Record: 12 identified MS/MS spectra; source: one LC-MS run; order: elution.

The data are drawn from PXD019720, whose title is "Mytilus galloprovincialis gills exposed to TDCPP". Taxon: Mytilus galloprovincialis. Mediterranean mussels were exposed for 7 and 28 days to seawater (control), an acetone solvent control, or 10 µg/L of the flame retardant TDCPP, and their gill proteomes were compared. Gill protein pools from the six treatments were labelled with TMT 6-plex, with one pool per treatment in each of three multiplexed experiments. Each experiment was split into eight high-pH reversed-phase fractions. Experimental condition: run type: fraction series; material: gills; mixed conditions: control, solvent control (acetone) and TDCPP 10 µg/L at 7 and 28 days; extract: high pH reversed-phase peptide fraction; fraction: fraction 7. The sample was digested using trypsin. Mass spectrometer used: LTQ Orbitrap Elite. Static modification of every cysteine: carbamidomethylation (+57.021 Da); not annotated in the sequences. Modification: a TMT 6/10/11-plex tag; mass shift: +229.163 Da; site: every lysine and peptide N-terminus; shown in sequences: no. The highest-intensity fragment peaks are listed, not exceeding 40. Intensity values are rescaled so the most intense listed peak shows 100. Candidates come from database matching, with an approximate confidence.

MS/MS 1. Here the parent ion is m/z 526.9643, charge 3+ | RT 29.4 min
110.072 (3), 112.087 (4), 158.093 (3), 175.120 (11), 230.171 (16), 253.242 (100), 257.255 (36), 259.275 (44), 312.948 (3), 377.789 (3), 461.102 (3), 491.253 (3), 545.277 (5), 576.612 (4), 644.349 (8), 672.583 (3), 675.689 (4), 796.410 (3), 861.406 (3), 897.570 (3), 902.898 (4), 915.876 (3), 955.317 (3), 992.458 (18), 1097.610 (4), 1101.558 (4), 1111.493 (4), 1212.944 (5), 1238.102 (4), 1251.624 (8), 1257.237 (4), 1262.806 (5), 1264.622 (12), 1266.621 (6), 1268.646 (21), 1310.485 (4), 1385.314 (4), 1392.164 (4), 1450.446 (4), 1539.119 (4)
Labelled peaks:
m/z 175.120: y1
m/z 545.277: y5
m/z 644.349: y6
m/z 992.458: y9
m/z 158.093: y1-NH3
m/z 112.087: R-NH3 immonium
m/z 230.171: tag ion
Rank 1: KSCTVAANNR
ID confidence: highly likely, 90%
Modified residues: only the fixed ones; Precursor mass error: -0.2 ppm

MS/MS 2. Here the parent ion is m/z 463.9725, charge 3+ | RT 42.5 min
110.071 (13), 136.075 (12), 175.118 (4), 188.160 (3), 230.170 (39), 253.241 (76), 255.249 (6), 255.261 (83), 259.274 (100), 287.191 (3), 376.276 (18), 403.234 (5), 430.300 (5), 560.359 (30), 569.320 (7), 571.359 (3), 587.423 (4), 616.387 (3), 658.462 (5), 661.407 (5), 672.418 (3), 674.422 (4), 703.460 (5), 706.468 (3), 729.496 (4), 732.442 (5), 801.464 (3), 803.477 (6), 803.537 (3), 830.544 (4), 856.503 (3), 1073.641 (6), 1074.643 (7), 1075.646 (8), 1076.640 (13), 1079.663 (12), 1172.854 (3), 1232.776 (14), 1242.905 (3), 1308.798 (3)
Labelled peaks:
m/z 376.276: y1
m/z 560.359: y3
m/z 661.407: y4
m/z 732.442: y5
m/z 803.477: y6
m/z 587.423: b1
m/z 658.462: b2
m/z 729.496: b3
m/z 830.544: b4
m/z 230.170: tag ion
Rank 1: KAATPSK
ID confidence: highly likely, 90%
Modified residues: only the fixed ones; Precursor mass error: -0.2 ppm

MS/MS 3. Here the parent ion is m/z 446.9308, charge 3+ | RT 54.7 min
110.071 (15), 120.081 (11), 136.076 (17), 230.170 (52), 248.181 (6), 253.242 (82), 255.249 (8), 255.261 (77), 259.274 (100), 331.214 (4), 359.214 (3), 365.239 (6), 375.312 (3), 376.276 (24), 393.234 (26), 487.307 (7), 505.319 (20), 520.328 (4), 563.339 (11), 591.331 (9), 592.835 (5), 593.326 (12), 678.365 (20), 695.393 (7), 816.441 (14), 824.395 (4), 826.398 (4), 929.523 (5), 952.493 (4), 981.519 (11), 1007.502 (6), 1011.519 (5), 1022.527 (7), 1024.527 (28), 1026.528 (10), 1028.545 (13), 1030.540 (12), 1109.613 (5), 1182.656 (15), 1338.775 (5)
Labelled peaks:
m/z 376.276: y1
m/z 505.319: y2
m/z 331.214: y3^2
m/z 393.234: b1
m/z 563.339: b3
m/z 678.365: b4
m/z 487.307: y2-H2O
m/z 929.523: y6-NH3
m/z 365.239: a1
m/z 1338.775: prec
m/z 136.076: Y immonium
m/z 230.170: tag ion
Rank 1: YLGDREK
ID confidence: almost certain, 99%
Modified residues: only the fixed ones; Precursor mass error: -0.2 ppm

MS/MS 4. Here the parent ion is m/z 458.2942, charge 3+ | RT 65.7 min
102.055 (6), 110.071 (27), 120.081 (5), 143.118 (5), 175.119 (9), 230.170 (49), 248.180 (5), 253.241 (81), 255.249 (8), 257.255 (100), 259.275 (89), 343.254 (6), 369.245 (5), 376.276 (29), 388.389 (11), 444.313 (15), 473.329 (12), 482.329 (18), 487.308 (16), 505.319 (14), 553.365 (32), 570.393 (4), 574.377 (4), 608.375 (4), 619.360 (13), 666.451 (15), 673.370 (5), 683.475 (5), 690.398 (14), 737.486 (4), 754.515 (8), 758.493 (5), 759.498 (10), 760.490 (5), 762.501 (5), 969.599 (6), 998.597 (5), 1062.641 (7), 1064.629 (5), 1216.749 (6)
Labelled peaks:
m/z 376.276: y1
m/z 505.319: y2
m/z 619.360: y3
m/z 690.398: y4
m/z 570.393: b3
m/z 683.475: b4
m/z 754.515: b5
m/z 487.308: y2-H2O
m/z 673.370: y4-NH3
m/z 969.599: y7-H2O
m/z 482.329: b2-NH3
m/z 553.365: b3-NH3
m/z 666.451: b4-NH3
m/z 737.486: b5-NH3
m/z 369.245: b5-NH3^2
m/z 102.055: E immonium
m/z 230.170: tag ion
Rank 1: RLALANEK
ID confidence: almost certain, 99%
Modified residues: only the fixed ones; Precursor mass error: +0.3 ppm

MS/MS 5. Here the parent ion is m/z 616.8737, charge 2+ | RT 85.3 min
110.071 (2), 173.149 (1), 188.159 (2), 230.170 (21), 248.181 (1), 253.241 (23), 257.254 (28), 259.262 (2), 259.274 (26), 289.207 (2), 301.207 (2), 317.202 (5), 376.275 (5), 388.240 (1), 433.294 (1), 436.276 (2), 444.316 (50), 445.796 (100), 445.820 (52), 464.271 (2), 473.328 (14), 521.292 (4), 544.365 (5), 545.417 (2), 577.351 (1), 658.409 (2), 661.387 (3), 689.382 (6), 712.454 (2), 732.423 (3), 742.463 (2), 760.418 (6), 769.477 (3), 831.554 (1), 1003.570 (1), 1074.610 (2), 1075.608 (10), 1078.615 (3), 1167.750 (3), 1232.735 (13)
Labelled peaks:
m/z 376.275: y1
m/z 473.328: y2
m/z 544.365: y3
m/z 712.454: y5
m/z 769.477: y6
m/z 317.202: b1
m/z 464.271: b2
m/z 521.292: b3
m/z 689.382: b5
m/z 760.418: b6
m/z 289.207: a1
m/z 436.276: a2
m/z 661.387: a5
m/z 732.423: a6
m/z 1232.735: prec
m/z 230.170: tag ion
Rank 1: SFGPAAPK
ID confidence: highly likely, 90%
Modified residues: only the fixed ones; Precursor mass error: -0.2 ppm

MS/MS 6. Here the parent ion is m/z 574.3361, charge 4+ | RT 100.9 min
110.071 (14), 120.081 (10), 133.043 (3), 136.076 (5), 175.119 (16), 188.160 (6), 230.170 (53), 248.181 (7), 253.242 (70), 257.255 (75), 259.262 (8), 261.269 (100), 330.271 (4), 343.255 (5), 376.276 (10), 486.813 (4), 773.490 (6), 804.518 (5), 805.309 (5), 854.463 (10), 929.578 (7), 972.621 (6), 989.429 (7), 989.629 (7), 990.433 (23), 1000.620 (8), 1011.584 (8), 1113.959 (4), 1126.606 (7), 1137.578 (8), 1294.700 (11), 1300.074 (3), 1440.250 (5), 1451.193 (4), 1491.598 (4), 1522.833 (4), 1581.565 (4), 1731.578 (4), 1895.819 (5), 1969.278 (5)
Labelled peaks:
m/z 175.119: y1
m/z 1011.584: y6
m/z 1126.606: y7
m/z 1294.700: y9
m/z 854.463: y14^2
m/z 773.490: b3
m/z 929.578: b5
m/z 1000.620: b6
m/z 972.621: a6
m/z 120.081: F immonium
m/z 230.170: tag ion
Rank 1: KADVGAPADGKFQFR
ID confidence: almost certain, 99%
Modified residues: only the fixed ones; Precursor mass error: +0.1 ppm

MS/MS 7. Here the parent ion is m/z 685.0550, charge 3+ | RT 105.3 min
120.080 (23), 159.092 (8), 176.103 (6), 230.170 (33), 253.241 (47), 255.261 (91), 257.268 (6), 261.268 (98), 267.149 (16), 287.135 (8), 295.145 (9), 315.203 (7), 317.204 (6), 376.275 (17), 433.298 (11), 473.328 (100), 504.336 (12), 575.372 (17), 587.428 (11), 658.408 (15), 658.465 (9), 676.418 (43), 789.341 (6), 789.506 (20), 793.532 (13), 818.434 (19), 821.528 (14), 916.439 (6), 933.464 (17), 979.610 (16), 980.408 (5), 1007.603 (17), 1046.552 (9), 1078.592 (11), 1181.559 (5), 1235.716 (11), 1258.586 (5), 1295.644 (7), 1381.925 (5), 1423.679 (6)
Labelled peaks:
m/z 376.275: y1
m/z 473.328: y2
m/z 658.408: y4
m/z 818.434: y5
m/z 933.464: y6
m/z 1046.552: y7
m/z 587.428: b1
m/z 658.465: b2
m/z 821.528: b3
m/z 1007.603: b4
m/z 1235.716: b6
m/z 916.439: y6-NH3
m/z 793.532: a3
m/z 979.610: a4
m/z 159.092: W immonium
m/z 230.170: tag ion
Rank 1: KAYWIDCGQPK
ID confidence: almost certain, 99%
Modified residues: only the fixed ones; Precursor mass error: -0.2 ppm

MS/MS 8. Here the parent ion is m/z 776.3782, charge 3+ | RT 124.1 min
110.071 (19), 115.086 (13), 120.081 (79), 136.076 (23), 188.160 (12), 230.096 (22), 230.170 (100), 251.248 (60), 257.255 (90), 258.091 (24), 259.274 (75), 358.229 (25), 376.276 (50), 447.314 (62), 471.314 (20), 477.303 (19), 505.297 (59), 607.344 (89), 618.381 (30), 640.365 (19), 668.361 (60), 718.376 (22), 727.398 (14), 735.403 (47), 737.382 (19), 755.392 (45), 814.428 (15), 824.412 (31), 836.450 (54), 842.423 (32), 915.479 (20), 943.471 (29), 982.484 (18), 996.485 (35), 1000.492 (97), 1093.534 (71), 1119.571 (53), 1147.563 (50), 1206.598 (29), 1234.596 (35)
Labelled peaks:
m/z 376.276: y1
m/z 447.314: y2
m/z 607.344: y3
m/z 735.403: y4
m/z 836.450: y5
m/z 996.485: y6
m/z 1093.534: y7
m/z 358.229: b2
m/z 505.297: b3
m/z 668.361: b4
m/z 755.392: b5
m/z 842.423: b6
m/z 943.471: b7
m/z 1000.492: b8
m/z 1147.563: b9
m/z 1234.596: b10
m/z 718.376: y4-NH3
m/z 737.382: b5-H2O
m/z 824.412: b6-H2O
m/z 982.484: b8-H2O
m/z 477.303: a3
m/z 640.365: a4
m/z 727.398: a5
m/z 814.428: a6
m/z 915.479: a7
m/z 1119.571: a9
m/z 1206.598: a10
m/z 230.096: int(PC-CO)
m/z 258.091: int(PC)
m/z 120.081: F immonium
m/z 136.076: Y immonium
m/z 230.170: tag ion
Rank 1: AGFYSSTGFSPCTQCAK
ID confidence: almost certain, 99%
Modified residues: only the fixed ones; Precursor mass error: -0.0 ppm

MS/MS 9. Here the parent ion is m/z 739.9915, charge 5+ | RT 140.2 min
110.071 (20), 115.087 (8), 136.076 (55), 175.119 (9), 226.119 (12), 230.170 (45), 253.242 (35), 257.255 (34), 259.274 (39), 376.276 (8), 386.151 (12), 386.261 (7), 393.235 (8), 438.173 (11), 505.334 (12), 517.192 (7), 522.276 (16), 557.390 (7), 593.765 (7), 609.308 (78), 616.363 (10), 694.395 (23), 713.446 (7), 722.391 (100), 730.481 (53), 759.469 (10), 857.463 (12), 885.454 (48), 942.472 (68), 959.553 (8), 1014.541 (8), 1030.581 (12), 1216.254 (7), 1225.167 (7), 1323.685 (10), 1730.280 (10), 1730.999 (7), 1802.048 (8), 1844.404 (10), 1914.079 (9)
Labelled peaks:
m/z 175.119: y1
m/z 730.481: y4
m/z 959.553: y6
m/z 1030.581: y7
m/z 393.235: b1
m/z 522.276: b2
m/z 609.308: b3
m/z 722.391: b4
m/z 885.454: b5
m/z 942.472: b6
m/z 713.446: y4-NH3
m/z 694.395: a4
m/z 857.463: a5
m/z 226.119: int(PQ)
m/z 386.151: int(PCQ)
m/z 438.173: int(DHAN)
m/z 505.334: int(FK)
m/z 517.192: int(PCQM)
m/z 110.071: H immonium
m/z 136.076: Y immonium
m/z 230.170: tag ion
Rank 1: YESLYGPQFKPCQMLLDHANDPTKR
ID confidence: highly likely, 90%
Modified residues: only the fixed ones; Precursor mass error: +0.1 ppm

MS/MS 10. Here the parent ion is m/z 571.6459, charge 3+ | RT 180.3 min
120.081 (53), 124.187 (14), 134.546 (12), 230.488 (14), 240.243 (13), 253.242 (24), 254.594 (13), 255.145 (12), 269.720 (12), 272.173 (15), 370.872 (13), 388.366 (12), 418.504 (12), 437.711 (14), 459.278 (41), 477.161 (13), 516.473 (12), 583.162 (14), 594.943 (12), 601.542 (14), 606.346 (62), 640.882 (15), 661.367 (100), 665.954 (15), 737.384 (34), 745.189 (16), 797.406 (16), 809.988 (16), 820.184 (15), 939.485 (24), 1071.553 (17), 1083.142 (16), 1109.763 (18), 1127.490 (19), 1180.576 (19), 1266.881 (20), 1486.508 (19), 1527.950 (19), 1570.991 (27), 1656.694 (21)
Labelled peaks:
m/z 272.173: y2
m/z 661.367: y5
m/z 459.278: b2
m/z 606.346: b3
m/z 737.384: b4
m/z 939.485: b6
m/z 255.145: y2-NH3
m/z 120.081: F immonium
Rank 1: QTFMTTIEFLPR
ID confidence: almost certain, 99%
Modified residues: only the fixed ones; Precursor mass error: -0.7 ppm

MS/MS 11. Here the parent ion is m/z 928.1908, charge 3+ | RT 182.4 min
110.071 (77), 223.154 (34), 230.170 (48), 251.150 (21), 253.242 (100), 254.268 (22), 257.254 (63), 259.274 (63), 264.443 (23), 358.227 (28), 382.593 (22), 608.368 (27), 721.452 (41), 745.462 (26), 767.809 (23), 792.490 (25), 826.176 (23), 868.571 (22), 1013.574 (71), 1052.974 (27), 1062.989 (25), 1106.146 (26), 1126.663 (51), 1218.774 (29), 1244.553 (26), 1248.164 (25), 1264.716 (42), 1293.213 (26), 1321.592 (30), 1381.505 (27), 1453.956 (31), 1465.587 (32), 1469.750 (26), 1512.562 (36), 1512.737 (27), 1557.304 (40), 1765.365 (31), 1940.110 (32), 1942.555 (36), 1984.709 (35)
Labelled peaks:
m/z 1013.574: y8
m/z 1126.663: y9
m/z 358.227: b1
m/z 608.368: b3
m/z 721.452: b4
m/z 792.490: b5
m/z 110.071: H immonium
m/z 230.170: tag ion
Rank 1: QHLLAVGDNAGTLHILEIPWSLR
ID confidence: highly likely, 90%
Modified residues: only the fixed ones; Precursor mass error: +0.5 ppm

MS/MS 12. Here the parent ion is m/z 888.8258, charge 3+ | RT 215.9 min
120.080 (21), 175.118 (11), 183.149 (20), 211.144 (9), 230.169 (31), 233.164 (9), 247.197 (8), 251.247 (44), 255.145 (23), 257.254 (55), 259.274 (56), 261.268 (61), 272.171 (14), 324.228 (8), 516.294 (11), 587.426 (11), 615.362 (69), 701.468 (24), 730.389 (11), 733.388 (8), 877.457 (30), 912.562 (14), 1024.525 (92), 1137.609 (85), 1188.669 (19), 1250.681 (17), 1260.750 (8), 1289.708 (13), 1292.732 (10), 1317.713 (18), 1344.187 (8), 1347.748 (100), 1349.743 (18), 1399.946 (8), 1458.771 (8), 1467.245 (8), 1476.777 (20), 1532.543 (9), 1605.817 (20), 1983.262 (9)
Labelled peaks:
m/z 175.118: y1
m/z 272.171: y2
m/z 516.294: y4
m/z 615.362: y5
m/z 730.389: y6
m/z 877.457: y7
m/z 1024.525: y8
m/z 1137.609: y9
m/z 1250.681: y10
m/z 1347.748: y11
m/z 1476.777: y12
m/z 1605.817: y13
m/z 587.426: b1
m/z 701.468: b2
m/z 912.562: b4
m/z 1188.669: b6
m/z 1317.713: b7
m/z 255.145: y2-NH3
m/z 1458.771: y12-H2O
m/z 183.149: int(PI-CO)
m/z 211.144: int(PI)
m/z 324.228: int(PIL)
m/z 733.388: int(PILFFD)
m/z 120.080: F immonium
m/z 230.169: tag ion
Rank 1: KNPNFEEPILFFDVMLPR
ID confidence: almost certain, 99%
Modified residues: only the fixed ones; Precursor mass error: +0.2 ppm